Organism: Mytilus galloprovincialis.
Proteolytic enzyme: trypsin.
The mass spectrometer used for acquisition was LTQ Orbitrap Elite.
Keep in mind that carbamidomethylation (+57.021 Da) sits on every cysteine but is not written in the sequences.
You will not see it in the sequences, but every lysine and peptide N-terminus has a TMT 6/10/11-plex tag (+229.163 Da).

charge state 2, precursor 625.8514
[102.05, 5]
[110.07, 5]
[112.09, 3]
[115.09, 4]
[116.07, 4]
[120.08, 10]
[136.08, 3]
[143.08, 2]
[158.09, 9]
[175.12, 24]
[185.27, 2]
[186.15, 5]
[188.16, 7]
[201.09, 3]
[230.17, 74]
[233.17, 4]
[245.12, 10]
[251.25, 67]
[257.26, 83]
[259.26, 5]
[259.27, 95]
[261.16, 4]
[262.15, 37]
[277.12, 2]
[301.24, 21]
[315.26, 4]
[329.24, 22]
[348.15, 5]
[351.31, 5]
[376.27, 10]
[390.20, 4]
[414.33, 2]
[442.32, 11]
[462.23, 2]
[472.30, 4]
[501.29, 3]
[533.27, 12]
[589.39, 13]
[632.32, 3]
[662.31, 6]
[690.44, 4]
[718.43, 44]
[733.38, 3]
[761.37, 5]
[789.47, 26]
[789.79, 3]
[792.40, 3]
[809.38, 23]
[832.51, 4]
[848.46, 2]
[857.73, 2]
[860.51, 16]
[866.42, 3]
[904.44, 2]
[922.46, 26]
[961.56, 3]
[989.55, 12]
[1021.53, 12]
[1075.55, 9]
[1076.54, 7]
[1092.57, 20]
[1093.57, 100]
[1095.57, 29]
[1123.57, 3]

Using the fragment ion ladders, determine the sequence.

The neutral mass of the precursor (m/z 625.8514, 2+) is 1249.688 Da.

The y ions, taken from the C-terminus, build up from water plus a proton (19.018):
y1 175.12: +156.10 = R
y2 262.15: +87.03 = S
y4 462.23: +200.08 = tentatively A + E, order unknown
y5 533.27: +71.04 = A
y6 662.31: +129.04 = E
y7 809.38: +147.07 = F
y8 922.46: +113.08 = L/I
Last y ion to whole peptide (MH+): 328.24 = V with the terminal +229.16

From a start of one proton (1.007), the b ions read from the N-terminal end:
b1 329.24: +328.23 = V with the terminal +229.16
b2 442.32: +113.08 = L/I
b3 589.39: +147.07 = F
b4 718.43: +129.04 = E
b5 789.47: +71.04 = A
b6 860.51: +71.04 = A
b7 989.55: +129.04 = E
From the final b ion to the whole peptide (MH+ minus water): 243.13 = tentatively R + S, order unknown

Sequence matched: VLFEAAESR (theoretical mass 1249.687 Da). The masses do not tell L from I, so that choice is not read from the ladders.

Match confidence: confident, 99%
Peak identities: cleaved tag (230.17); b4 (718.43); y2 (262.15); b5 (789.47); y8 (922.46); y1 (175.12); y7 (809.38); b1 (329.24); a1 (301.24); b6 (860.51); b3 (589.39); b7 (989.55); y5 (533.27); b2 (442.32); Imm-F (120.08); y2-17 (245.12); y1-17 (158.09); y6 (662.31); Imm-E (102.05); FEA internal (348.15); LFE internal (390.20); a4 (690.44); a6 (832.51); Imm-R-17 (112.09); a7 (961.56); y8-18 (904.44); a2 (414.33); y4 (462.23)